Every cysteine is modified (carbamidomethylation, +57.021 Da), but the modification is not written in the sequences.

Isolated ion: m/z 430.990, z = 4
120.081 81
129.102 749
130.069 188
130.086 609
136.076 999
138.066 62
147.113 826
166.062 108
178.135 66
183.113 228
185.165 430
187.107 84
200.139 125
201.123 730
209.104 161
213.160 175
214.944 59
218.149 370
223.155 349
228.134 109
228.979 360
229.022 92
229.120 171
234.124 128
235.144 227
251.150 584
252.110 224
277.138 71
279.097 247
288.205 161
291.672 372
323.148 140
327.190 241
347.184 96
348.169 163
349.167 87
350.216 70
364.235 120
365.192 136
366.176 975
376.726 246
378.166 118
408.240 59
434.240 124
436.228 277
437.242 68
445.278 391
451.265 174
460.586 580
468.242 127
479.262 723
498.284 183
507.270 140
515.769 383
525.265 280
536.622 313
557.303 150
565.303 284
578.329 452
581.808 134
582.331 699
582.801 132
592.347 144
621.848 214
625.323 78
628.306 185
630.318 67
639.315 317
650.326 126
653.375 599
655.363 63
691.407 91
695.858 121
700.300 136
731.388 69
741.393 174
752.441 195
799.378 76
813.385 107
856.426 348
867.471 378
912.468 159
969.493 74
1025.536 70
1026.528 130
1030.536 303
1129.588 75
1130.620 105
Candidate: LDLHIVYDVAHNIAK (prob. 0.99)
Modifications: none
Share of listed intensity explained: 72%
Bond coverage: 14 of 14
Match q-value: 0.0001
Neutral mass: 1719.931 Da
Peak identities: y1-H2O (129.102), y1-NH3 (130.086), immonium Y (136.076), y1 (147.113), int. IV-CO (185.165), y2-H2O (200.139), a2 (201.123), int. AH (209.104), int. IV (213.160), y2 (218.149), int. LH-CO (223.155), int. NI (228.134), b2 (229.120), int. LH (251.150), int. HN (252.110), int. YD (279.097), y5^2 (291.672), int. AHN (323.148), y6^2 (327.190), int. HIV (350.216), int. LHI (364.235), int. HNI (365.192), int. DLH (366.176), y7^2 (376.726), int. VYD (378.166), y8^2 (434.240), int. AHNI (436.228), y4 (445.278), a4 (451.265), y12^3 (460.586), b4 (479.262), y13^3 (498.284), y9^2 (515.769), y14^3 (536.622), y10^2 (565.303), y5 (582.331), b5 (592.347), y11^2 (621.848), y6 (653.375), b6 (691.407), b12^2 (695.858), y7 (752.441), y8 (867.471), b8 (969.493), y9 (1030.536), y10 (1129.588)

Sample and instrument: Sample conditions: organism: Metallosphaera javensis; material: whole cells; treatment: none (host monoculture). Cleavage enzyme: trypsin. Fragmentation by HCD; spectra measured on Orbitrap Exploris 480.